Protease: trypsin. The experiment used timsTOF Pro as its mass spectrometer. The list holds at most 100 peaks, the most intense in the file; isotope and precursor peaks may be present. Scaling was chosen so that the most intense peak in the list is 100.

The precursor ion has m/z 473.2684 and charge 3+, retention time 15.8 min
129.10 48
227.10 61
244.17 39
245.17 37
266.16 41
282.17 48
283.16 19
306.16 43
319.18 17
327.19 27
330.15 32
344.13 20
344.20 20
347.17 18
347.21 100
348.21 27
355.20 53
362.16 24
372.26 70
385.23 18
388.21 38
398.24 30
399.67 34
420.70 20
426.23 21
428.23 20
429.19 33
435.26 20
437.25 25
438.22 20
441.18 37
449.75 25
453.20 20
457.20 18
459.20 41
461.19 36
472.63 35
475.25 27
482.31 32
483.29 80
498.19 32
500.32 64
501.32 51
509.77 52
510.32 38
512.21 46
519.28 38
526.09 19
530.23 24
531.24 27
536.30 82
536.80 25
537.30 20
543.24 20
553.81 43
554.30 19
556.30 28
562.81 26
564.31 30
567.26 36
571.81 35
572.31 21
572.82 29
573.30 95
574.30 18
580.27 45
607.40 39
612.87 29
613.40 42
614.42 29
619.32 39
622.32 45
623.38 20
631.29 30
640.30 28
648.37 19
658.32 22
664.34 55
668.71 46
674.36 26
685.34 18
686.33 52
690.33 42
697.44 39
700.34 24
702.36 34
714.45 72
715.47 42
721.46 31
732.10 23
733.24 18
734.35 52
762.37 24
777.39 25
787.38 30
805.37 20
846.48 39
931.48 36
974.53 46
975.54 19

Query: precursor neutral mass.
Taking the proton mass 1.00728 off the m/z and then multiplying by 3 gives 1416.783 Da.

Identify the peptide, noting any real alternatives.
1) FKAPEMTIQKPK - very high

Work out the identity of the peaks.
y1-H2O at 129.10, y2 at 244.17, b3 at 347.21, b3 isotope at 348.21, y3 at 372.26, y4-H2O at 482.31, y4-NH3 at 483.29, y4 at 500.32, y9 2+ at 536.30, y9 2+ isotope at 536.80, y9 2+ 2nd isotope at 537.30, y10-H2O 2+ at 562.81, y10 2+ at 571.81, y10 2+ isotope at 572.31, b5 at 573.30, b5 isotope at 574.30, y5 at 613.40, b6-H2O at 686.33, internal-PEMTIQ at 700.34, y6 at 714.45, b7-H2O at 787.38, y8 at 974.53, y8 isotope at 975.54

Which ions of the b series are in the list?
b3 and b5.